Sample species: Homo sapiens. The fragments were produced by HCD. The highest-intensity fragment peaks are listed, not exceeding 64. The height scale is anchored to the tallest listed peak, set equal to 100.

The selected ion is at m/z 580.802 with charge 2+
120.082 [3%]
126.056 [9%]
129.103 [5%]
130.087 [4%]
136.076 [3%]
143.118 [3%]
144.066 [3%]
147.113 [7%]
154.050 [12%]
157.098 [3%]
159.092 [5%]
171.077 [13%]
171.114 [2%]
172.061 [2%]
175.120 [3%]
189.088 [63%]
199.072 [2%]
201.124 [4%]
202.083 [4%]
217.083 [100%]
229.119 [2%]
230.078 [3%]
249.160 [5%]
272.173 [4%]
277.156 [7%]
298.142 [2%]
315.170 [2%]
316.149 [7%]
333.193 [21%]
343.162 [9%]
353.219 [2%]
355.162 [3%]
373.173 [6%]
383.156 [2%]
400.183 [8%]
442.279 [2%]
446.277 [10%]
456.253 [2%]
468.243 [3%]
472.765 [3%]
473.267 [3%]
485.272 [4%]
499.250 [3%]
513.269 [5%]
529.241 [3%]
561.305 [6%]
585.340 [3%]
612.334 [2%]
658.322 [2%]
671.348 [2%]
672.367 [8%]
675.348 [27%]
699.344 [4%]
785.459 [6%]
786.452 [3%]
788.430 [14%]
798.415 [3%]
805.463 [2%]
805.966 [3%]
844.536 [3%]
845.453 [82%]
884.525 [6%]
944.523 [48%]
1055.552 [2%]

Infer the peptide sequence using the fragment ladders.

The neutral mass is 1159.589 Da for the 2+ precursor at m/z 580.802.

Beginning at water plus a proton (19.018), read the y ions from the C-terminus:
y1 147.113: +128.095 = K
y2 333.193: +186.080 = W
y3 446.277: +113.084 = L/I
y4 561.305: +115.028 = D
y5 675.348: +114.043 = N
y6 788.430: +113.082 = L/I
y7 845.453: +57.023 = G
y8 944.523: +99.070 = V
End of the y ladder to MH+: 216.07 = a gap consistent with D + T, or E + S

Take a proton (1.007) as the start and read the b series from the N-terminus:
b2 217.083: +216.076 = a gap consistent with D + T, or E + S
b3 316.149: +99.066 = V
b4 373.173: +57.024 = G

These steps get as far as <216.076>VGLNDLWK, leaving the gaps open. Each L may be isoleucine.

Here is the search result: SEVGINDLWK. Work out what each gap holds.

216.076: SE, 216.075 by calculation
Calculated mass 1159.587 Da; observed 1159.589 Da.

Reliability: firm, 99%
Fragment annotation: y1 at 147.113 | y2 at 333.193 | y3 at 446.277 | y4 at 561.305 | y5 at 675.348 | y6 at 788.430 | y7 at 845.453 | y8 at 944.523 | y8++ at 472.765 | b2 at 217.083 | b3 at 316.149 | b4 at 373.173 | y1-H2O at 129.103 | y1-NH3 at 130.087 | y5-NH3 at 658.322 | y9-H2O at 1055.552 | b2-H2O at 199.072 | b3-H2O at 298.142 | b4-H2O at 355.162 | b5-H2O at 468.243 | a2 at 189.088 | int(GI-CO) at 143.118 | int(VG) at 157.098 | int(GI) at 171.114 | int(EV-CO) at 201.124 | int(ND-CO) at 202.083 | int(EV) at 229.119 | int(ND) at 230.078 | int(IND) at 343.162 | int(GIND) at 400.183 | int(NDLW) at 529.241 | immonium W at 159.092 | y8++ 13C at 473.267